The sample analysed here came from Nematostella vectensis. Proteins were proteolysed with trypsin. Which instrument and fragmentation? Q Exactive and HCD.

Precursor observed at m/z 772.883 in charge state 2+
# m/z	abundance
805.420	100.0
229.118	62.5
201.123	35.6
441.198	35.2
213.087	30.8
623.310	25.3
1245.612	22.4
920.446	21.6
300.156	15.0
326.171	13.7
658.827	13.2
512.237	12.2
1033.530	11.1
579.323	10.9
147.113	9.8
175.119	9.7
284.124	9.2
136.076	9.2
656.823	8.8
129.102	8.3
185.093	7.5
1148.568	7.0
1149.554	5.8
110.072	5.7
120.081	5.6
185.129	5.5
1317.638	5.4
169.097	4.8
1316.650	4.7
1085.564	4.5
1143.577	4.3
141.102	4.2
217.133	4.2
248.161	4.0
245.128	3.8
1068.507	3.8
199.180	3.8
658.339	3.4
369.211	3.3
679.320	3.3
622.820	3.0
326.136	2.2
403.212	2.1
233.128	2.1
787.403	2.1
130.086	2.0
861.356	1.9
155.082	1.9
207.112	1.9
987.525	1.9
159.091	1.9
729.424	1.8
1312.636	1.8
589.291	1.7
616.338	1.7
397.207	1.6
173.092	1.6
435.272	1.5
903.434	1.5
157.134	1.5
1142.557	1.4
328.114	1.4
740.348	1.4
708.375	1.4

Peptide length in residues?
Peptide length = 14 residues.

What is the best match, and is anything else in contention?
- VEAPDLDPEGSFIR (99%)

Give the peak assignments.
175.119 → y1
435.272 → y3
579.323 → y5
708.375 → y6
805.420 → y7
403.212 → y7++
920.446 → y8
1033.530 → y9
1148.568 → y10
1245.612 → y11
623.310 → y11++
1316.650 → y12
658.827 → y12++
229.118 → b2
300.156 → b3
397.207 → b4
512.237 → b5
740.348 → b7
787.403 → y7-H2O
201.123 → a2
369.211 → a4
141.102 → internal-AP-CO
169.097 → internal-AP
185.093 → internal-PD-CO
213.087 → internal-PD
284.124 → internal-APD
326.171 → internal-PDL
441.198 → internal-PDLD
120.081 → imm. F

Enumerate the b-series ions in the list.
b2, b3, b4, b5 and b7.

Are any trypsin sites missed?
Missed cleavages: none.

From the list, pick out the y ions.
y1, y3, y5, y6, y7, y8, y9, y10, y11 and y12.